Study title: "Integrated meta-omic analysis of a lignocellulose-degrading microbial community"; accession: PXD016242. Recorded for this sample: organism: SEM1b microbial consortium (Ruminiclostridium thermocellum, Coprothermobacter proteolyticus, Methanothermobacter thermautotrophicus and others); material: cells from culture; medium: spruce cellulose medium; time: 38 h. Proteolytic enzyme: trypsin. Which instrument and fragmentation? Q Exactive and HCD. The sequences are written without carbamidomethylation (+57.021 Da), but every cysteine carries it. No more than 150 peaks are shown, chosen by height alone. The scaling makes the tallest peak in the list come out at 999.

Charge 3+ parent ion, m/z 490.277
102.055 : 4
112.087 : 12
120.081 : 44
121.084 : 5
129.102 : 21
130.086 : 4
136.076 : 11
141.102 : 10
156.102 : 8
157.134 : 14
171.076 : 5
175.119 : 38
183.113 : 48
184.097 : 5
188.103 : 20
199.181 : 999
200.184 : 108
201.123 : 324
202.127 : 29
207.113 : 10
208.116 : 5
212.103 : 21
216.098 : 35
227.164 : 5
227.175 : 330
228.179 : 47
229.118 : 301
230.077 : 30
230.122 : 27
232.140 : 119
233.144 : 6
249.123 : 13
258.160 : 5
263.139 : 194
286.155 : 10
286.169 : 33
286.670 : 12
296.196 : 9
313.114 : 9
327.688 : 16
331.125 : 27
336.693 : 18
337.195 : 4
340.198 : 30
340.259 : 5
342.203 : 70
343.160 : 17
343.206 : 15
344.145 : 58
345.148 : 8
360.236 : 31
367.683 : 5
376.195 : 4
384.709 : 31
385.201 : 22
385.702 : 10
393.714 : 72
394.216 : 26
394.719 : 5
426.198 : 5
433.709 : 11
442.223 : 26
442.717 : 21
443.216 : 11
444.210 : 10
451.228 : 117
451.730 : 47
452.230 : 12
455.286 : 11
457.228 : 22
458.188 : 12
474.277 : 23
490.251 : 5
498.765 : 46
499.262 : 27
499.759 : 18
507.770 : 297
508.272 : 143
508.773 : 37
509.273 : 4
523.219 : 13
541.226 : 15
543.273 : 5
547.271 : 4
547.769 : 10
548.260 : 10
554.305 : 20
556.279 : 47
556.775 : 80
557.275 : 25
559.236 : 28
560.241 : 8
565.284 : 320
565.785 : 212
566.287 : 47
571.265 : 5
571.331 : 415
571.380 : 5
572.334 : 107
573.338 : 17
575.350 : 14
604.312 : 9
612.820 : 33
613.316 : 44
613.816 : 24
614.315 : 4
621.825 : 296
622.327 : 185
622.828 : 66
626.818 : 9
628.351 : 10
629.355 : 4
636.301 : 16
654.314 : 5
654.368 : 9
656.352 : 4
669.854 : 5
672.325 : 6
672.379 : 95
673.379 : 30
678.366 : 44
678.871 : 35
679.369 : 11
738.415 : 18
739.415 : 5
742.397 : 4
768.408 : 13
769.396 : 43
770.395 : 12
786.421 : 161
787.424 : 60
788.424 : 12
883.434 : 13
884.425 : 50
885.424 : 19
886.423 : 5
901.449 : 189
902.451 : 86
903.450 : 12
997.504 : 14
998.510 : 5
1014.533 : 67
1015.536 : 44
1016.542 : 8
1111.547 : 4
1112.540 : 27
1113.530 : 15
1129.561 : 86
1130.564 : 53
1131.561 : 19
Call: LLIDLDNTPNKGR
Confidence: very high
Modifications: none | Explained intensity: 91% | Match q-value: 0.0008 | Protein match: Enolase (eno, F4LQU7) | Location: 93-105 | Organism: Tepidanaerobacter acetatoxydans | Measured neutral mass: 1467.809 Da | Residues whose order the peaks leave open: none
Fragment annotation: 112.087 (immonium R-NH3), 175.119 (y1), 188.103 (internal-NT-CO), 199.181 (a2), 200.184 (a2 iso1), 201.123 (internal-ID-CO), 202.127 (internal-ID-CO iso1), 212.103 (internal-PN), 216.098 (internal-NT), 227.175 (b2), 228.179 (b2 iso1), 229.118 (internal-ID), 230.077 (internal-DN), 230.122 (internal-ID iso1), 232.140 (y2), 233.144 (y2 iso1), 286.169 (y5²⁺), 286.670 (y5²⁺ iso1), 313.114 (internal-DNT-H2O), 327.688 (y6-H2O²⁺), 331.125 (internal-DNT), 336.693 (y6²⁺), 337.195 (y6²⁺ iso1), 340.198 (internal-PNK), 340.259 (b3), 342.203 (internal-LID), 343.160 (internal-LDN), 343.206 (internal-LID iso1), 344.145 (internal-DLD), 345.148 (internal-DLD iso1), 360.236 (y3), 384.709 (y7-H2O²⁺), 385.201 (y7-NH3²⁺), 385.702 (y7-NH3²⁺ iso1), 393.714 (y7²⁺), 394.216 (y7²⁺ iso1), 394.719 (y7²⁺ iso2), 442.223 (y8-H2O²⁺), 442.717 (y8-NH3²⁺), 443.216 (y8-NH3²⁺ iso1), 444.210 (internal-LDNT), 451.228 (y8²⁺), 451.730 (y8²⁺ iso1), 452.230 (y8²⁺ iso2), 455.286 (b4), 457.228 (internal-IDLD), 458.188 (internal-DLDN), 474.277 (y4), 498.765 (y9-H2O²⁺), 507.770 (y9²⁺), 508.272 (y9²⁺ iso1), 508.773 (y9²⁺ iso2), 509.273 (y9²⁺ iso3), 554.305 (y5-NH3), 556.279 (y10-H2O²⁺), 556.775 (y10-NH3²⁺), 557.275 (y10-NH3²⁺ iso1), 565.284 (y10²⁺), 565.785 (y10²⁺ iso1), 566.287 (y10²⁺ iso2), 571.331 (y5), 572.334 (y5 iso1), 573.338 (y5 iso2), 612.820 (y11-H2O²⁺), 613.316 (y11-NH3²⁺), 613.816 (y11-NH3²⁺ iso1), 614.315 (y11-NH3²⁺ iso2), 621.825 (y11²⁺), 622.327 (y11²⁺ iso1), 622.828 (y11²⁺ iso2), 654.368 (y6-H2O), 669.854 (y12-NH3²⁺), 672.379 (y6), 673.379 (y6 iso1), 678.366 (y12²⁺), 678.871 (y12²⁺ iso1), 679.369 (y12²⁺ iso2), 768.408 (y7-H2O), 769.396 (y7-NH3), 770.395 (y7-NH3 iso1), 786.421 (y7), 787.424 (y7 iso1), 788.424 (y7 iso2), 883.434 (y8-H2O), 884.425 (y8-NH3), 885.424 (y8-NH3 iso1), 886.423 (y8-NH3 iso2), 901.449 (y8), 902.451 (y8 iso1), 903.450 (y8 iso2), 997.504 (y9-NH3), 998.510 (y9-NH3 iso1), 1014.533 (y9), 1015.536 (y9 iso1), 1016.542 (y9 iso2), 1111.547 (y10-H2O), 1112.540 (y10-NH3), 1129.561 (y10), 1130.564 (y10 iso1), 1131.561 (y10 iso2)